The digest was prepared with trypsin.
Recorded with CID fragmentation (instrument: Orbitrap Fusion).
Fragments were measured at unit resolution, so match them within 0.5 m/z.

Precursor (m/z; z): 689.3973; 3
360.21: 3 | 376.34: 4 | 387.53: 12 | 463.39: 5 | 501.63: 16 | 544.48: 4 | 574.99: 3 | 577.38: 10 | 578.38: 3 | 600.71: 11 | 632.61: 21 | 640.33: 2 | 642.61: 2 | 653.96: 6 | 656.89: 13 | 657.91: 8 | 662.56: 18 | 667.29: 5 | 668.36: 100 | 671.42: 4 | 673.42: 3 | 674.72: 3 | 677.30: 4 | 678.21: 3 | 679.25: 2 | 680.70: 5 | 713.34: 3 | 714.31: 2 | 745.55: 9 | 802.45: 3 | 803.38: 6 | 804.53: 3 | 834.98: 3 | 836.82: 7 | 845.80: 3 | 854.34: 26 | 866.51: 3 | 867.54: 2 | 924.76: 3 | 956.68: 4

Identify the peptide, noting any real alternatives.
(+229.16)-K(+229.16)ADLDM(+15.99)DLLNSK(+229.16), almost certain, 99%

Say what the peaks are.
632.61 -> b7^2, 501.63 -> b5^2, 387.53 -> b3^2, 577.38 -> y3, 745.55 -> b9^2 or a3, 463.39 -> y2, 376.34 -> y1, 802.45 -> b10^2, 673.42 -> y4-NH3, 574.99 -> b6^2, 578.38 -> y3 isotope

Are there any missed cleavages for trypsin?
Uncut after K1; total 1.

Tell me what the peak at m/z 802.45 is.
m/z 802.45 is due to b10^2, that is, the first 10 residues (KADLDMDLLN), charge 2+.

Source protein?
Chromodomain-helicase-DNA-binding protein 8 (CHD8, Q9HCK8), residues 1380 to 1391.

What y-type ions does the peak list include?
y1, y2 and y3.